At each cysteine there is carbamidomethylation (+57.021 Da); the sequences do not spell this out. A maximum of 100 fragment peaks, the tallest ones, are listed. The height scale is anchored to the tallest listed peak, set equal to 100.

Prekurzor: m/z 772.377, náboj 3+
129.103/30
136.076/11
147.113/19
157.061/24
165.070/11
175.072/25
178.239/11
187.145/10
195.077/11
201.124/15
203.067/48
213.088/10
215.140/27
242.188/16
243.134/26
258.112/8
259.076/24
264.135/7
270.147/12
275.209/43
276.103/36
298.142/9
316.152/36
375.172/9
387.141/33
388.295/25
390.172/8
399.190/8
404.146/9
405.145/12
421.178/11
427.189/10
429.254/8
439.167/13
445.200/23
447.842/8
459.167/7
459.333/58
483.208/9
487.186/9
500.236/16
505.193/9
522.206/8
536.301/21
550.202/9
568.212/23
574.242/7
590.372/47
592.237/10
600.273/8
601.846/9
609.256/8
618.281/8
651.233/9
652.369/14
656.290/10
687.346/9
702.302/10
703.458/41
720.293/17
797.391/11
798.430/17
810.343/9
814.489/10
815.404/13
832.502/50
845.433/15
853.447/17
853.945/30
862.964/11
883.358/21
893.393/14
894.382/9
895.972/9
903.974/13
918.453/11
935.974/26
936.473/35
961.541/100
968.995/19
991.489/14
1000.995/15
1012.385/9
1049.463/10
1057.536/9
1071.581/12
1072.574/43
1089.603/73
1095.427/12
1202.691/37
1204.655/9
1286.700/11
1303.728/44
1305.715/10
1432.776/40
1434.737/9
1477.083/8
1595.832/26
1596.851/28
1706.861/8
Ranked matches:
- SDLEM[Oxidation]QYETLQEELMALKK	very high
Molecular formula: C99H163N23O36S2
Theoretical neutral mass: 2314.1073 Da
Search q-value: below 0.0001
Source protein: Keratin, type I cytoskeletal 9 (KRT9, P35527)
Protein's organism: Homo sapiens
Neutral mass: 2314.109 Da
Order not fixed by the main ion series: S1-D2
What each peak is: 147.113 (y1), 275.209 (y2), 388.295 (y3), 459.333 (y4), 590.372 (y5), 703.458 (y6), 832.502 (y7), 961.541 (y8), 1089.603 (y9), 1202.691 (y10), 601.846 (y10(2+)), 1303.728 (y11), 652.369 (y11(2+)), 1432.776 (y12), 1595.832 (y13), 798.430 (y13(2+)), 935.974 (y15(2+)), 203.067 (b2), 316.152 (b3), 445.200 (b4), 592.237 (b5), 720.293 (b6), 883.358 (b7), 1012.385 (b8), 129.103 (y1-H2O), 814.489 (y7-H2O), 1071.581 (y9-H2O), 1072.574 (y9-NH3), 536.301 (y9-H2O(2+)), 1286.700 (y11-NH3), 1706.861 (y14-NH3), 853.447 (y14-H2O(2+)), 853.945 (y14-NH3(2+)), 903.974 (y15-CH4SO(2+)), 991.489 (y16-H2O(2+)), 298.142 (b3-H2O), 427.189 (b4-H2O), 656.290 (b6-CH4SO), 1095.427 (b9-H2O), 175.072 (a2), 187.145 (internal TL-CO), 215.140 (internal TL), 242.188 (internal LK), 243.134 (internal LE), 258.112 (internal QE), 276.103 (internal M[Oxidation]Q), 390.172 (internal LEM[Oxidation]), 405.145 (internal EM[Oxidation]Q), 429.254 (internal LMAL), 439.167 (internal M[Oxidation]QY), 500.236 (internal LQEE), 568.212 (internal EM[Oxidation]QY), 136.076 (Y immonium), 936.473 (y15(2+)+i)

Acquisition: This one is from Caenorhabditis elegans. Digestion of the proteins employed trypsin. The instrument was Orbitrap Fusion Lumos, and the fragmentation method was HCD.